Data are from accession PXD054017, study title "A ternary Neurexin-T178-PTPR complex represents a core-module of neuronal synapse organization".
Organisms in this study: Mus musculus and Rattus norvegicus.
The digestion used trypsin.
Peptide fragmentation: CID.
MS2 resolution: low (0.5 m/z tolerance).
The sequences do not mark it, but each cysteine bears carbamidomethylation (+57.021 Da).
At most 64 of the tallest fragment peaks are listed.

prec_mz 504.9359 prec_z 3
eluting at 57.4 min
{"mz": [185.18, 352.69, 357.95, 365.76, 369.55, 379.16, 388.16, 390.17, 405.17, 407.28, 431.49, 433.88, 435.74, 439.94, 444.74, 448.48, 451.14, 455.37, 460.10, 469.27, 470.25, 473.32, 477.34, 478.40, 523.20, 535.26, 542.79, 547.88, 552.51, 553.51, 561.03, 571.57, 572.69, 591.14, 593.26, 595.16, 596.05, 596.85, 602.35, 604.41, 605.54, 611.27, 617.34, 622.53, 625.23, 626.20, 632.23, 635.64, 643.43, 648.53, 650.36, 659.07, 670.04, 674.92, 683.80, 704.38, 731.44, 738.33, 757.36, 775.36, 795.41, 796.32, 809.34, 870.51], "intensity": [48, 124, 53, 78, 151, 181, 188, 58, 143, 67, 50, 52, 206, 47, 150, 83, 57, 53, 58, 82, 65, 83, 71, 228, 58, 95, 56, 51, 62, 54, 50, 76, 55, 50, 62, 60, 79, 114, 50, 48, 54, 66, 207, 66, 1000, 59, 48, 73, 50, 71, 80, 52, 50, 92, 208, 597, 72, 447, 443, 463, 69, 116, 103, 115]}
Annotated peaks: 617.34 -> y5, 704.38 -> y6 +S, 352.69 -> y6++, 775.36 -> y7 +A, 388.16 -> y7++, 444.74 -> y8++ +L, 611.27 -> y11++ +DAF, 407.28 -> b3 +KYD, 625.23 -> b5 +AF, 738.33 -> b6 +L, 369.55 -> b6++, 809.34 -> b7 +A, 405.17 -> b7++, 435.74 -> y8-H2O++, 390.17 -> b3-NH3, 674.92 -> b12-H2O++, 379.16 -> a3, 683.80 -> b12++ or y12-H2O++, 626.20 -> b5 M+1
Proposed peptide: KYDAFLASES[Formyl]LIK
Est. probability: 0.80
Alternative assignments: something else - 0.20
Observed mass: 1511.786 Da